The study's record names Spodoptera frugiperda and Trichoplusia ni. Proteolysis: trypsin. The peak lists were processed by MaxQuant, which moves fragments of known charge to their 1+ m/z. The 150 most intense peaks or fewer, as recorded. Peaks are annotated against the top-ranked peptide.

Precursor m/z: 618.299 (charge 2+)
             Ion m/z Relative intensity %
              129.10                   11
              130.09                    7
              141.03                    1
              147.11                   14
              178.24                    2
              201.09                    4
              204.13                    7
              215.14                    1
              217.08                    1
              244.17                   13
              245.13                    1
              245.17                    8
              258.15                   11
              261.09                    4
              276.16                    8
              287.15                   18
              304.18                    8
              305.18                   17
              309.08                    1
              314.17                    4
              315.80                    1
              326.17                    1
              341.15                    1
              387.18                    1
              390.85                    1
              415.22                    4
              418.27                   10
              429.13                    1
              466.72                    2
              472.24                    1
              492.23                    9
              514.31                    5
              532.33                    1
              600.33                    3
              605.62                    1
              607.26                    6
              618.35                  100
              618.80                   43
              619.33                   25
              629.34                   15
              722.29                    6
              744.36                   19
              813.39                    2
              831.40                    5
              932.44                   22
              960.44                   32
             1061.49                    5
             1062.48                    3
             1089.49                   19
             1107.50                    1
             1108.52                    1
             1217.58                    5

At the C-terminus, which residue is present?
Lysine (K)

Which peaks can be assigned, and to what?
129.10,y1-H2O
130.09,y1-NH3
147.11,y1
217.08,int SE
258.15,y2-H2O
276.16,y2
287.15,b2-NH3
304.18,b2
326.17,int PLN[Deamidated]
387.18,y3-H2O
466.72,y8^2+
492.23,y4
514.31,b4
607.26,y5
629.34,b5
722.29,y6
744.36,b6
813.39,b7-H2O
831.40,b7
960.44,b8
1061.49,a9
1089.49,b9

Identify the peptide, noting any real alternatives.
FRPLN[Deamidated]DSEEK
ID confidence: 0.99
Other candidates: nothing close